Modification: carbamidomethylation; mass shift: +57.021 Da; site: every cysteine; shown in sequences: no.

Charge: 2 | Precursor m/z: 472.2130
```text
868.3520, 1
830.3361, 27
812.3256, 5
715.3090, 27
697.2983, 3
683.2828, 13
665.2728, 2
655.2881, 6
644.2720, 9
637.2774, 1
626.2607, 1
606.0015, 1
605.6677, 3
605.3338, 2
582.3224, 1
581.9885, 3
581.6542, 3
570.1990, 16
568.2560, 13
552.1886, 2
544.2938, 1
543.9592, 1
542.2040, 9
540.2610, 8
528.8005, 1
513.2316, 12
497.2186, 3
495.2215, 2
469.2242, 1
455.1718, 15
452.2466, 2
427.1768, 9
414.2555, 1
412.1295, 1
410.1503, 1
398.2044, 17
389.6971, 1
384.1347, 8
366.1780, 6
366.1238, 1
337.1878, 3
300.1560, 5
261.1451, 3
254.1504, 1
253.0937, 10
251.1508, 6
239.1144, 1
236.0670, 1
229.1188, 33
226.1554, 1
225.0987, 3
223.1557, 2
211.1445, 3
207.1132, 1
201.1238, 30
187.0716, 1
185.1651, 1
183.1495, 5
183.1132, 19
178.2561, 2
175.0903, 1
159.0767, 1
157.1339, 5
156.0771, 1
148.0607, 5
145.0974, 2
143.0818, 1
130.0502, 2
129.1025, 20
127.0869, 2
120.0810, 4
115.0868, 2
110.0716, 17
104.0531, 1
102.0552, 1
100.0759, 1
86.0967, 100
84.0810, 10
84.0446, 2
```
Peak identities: y1 +E at 148.0607; y2 +L at 261.1451; y3 +H at 398.2044; y4 +D at 513.2316; y5 +M at 644.2720; y6 +A at 715.3090; y7 +D at 830.3361; b2 +LD at 229.1188; b3 +A at 300.1560; b6 +MDH at 683.2828; y1-H2O at 130.0502; y4-H2O at 495.2215; y5-H2O at 626.2607; y6-H2O at 697.2983; y7-H2O at 812.3256; b6-H2O at 665.2728; a2 at 201.1238; a6 at 655.2881; int. DA-CO at 159.0767; int. DA at 187.0716; int. HL-CO at 223.1557; int. DH-CO at 225.0987; int. HL at 251.1508; int. DH at 253.0937; int. DHL at 366.1780; int. MDH at 384.1347; int. AMDH at 455.1718; int. MDHL at 497.2186; imm. E-H2O at 84.0446; imm. L/I at 86.0967; imm. E at 102.0552; imm. M at 104.0531; imm. H at 110.0716
Proposed sequence: LDAMDHLE (confidence 99%)
PTMs: none
Formula: C39H62N10O15S
Calculated monoisotopic mass: 942.4117 Da
Share of listed intensity explained: 68%
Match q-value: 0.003
Taxon: Homo sapiens
Neutral mass: 942.411 Da
Residues the ladder does not order: none

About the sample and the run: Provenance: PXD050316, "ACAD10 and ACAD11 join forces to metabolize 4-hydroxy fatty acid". Species sampled: Homo sapiens. HA/SBP-tagged ACAD10 affinity-purified from HepG2 lysate with anti-HA or streptavidin beads; S-Trap digestion with trypsin/LysC; nano-LC reversed-phase C18 gradient; Orbitrap Fusion Lumos DDA with HCD, Orbitrap MS1/MS2; Proteome Discoverer Sequest search. Recorded for this sample: material: cell lysate affinity pull-down; extract: anti-HA pull-down. Tandem mass spectra were obtained on Orbitrap Fusion Lumos by means of HCD fragmentation.